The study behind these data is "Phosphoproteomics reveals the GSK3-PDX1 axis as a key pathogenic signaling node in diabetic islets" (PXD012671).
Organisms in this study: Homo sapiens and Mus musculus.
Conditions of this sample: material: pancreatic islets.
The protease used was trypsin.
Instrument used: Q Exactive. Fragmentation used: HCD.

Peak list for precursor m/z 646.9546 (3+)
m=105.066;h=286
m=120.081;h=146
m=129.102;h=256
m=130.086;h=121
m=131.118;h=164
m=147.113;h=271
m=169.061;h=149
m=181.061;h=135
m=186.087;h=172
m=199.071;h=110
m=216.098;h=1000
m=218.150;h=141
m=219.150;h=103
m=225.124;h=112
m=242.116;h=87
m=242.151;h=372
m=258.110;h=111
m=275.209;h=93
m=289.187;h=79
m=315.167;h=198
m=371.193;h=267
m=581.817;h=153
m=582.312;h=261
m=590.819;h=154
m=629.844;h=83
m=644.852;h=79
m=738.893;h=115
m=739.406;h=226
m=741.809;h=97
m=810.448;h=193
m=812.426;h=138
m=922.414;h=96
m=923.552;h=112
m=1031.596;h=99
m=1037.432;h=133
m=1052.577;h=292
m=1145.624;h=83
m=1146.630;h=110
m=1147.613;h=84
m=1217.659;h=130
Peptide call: GQGTIC[Carbamidomethyl]WVDC[Carbamidomethyl]GDAESRK [fairly confident, 90%]
Molecular formula: C78H123N25O29S2
Share of listed intensity explained: 17%
Bonds covered: 4 of 16
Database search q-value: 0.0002
Source protein: Protein disulfide-isomerase A5 (PDIA5, Q14554)
Protein positions: 76-92
Taxon: Homo sapiens
Order not fixed by the main ion series: G1-Q2, G3-I5, C6-V8, D9-R16
Ion assignments: 147.113: y1, 129.102: y1-H2O, 186.087: b2, 169.061: b2-NH3, 1037.432: y9, 130.086: y1-NH3, 741.809: y12++
Probably mixed in: IQELAHELAAAK/2 at m/z 647.36, with 218.150: y2, 242.151: b2, 289.187: y3, 371.193: b3, 739.406: y7, 810.448: y8, 1052.577: y10, 1147.613: b11